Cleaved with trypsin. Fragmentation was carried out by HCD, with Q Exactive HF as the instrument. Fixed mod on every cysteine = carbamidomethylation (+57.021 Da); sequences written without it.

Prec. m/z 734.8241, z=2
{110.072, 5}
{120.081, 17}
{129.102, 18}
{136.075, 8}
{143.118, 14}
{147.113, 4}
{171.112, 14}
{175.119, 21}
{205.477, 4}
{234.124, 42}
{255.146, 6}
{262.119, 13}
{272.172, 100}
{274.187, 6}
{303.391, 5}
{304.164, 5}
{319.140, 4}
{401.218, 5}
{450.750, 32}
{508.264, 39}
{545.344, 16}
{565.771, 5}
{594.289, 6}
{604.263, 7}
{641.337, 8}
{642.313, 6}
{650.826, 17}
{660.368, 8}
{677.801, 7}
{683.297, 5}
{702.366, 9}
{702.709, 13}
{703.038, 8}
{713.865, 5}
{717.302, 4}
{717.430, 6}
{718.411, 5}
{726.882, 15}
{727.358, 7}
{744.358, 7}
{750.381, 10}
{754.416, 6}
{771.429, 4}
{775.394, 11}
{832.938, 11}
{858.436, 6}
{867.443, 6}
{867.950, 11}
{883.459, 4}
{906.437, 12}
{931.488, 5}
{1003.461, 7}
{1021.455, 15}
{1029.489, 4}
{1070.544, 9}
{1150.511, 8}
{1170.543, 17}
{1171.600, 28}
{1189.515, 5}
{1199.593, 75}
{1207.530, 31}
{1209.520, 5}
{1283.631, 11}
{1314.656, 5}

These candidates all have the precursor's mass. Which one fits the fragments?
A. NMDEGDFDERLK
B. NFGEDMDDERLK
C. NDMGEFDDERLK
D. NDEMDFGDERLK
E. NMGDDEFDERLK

Answer: B, NFGEDMDDERLK.

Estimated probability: 0.99
Assignments:
120.081 → imm. F
129.102 → y1-H2O
147.113 → y1
234.124 → a2
262.119 → b2
319.140 → b3
545.344 → y4
604.263 → y10²⁺
660.368 → y5
677.801 → y11²⁺
775.394 → y6
906.437 → y7
1003.461 → y8-H2O
1021.455 → y8
1150.511 → y9
1189.515 → y10-H2O
1207.530 → y10